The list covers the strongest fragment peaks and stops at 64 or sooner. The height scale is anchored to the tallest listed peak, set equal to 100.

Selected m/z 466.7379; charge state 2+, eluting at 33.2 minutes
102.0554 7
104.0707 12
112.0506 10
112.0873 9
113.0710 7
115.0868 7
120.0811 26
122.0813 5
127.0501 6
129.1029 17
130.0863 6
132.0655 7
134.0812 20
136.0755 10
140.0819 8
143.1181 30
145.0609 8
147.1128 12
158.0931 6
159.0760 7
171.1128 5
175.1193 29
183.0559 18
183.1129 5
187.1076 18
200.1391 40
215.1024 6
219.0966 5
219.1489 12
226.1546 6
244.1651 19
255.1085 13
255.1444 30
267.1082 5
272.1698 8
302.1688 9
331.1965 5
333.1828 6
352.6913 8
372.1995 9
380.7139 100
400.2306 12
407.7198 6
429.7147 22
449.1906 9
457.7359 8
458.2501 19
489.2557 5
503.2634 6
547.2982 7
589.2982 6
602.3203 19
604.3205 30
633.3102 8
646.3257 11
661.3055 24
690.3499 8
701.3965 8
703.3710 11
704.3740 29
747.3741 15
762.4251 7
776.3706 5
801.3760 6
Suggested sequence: (cam)-DRGFGAPR
Confidence: low
Other possibilities: D(cam)RGFGAPR (very low)
These differ only in where the modification sits.
Measured neutral mass: 931.461 Da
Fragment assignments for the first candidate:
* 175.1193 = y1
* 272.1698 = y2
* 400.2306 = y4
* 547.2982 = y5
* 604.3205 = y6
* 380.7139 = y7(2+)
* 661.3055 = b6
* 158.0931 = y1-NH3
* 255.1444 = y2-NH3
* 372.1995 = y7-NH3(2+)
* 145.0609 = a1
* 633.3102 = a6
* 457.7359 = precursor-H2O(2+)
* 112.0873 = imm(R-NH3)
* 120.0811 = imm(F)

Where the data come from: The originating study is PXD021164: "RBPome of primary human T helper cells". Species: Homo sapiens. Sample details: material: CD4+ T helper cells (TH0 culture); treatment: UV crosslinking; extract: oligo-dT RNA interactome capture eluate, RNase treated. Proteolysis was carried out with trypsin. Precursors were fragmented using HCD; instrument: Q Exactive HF.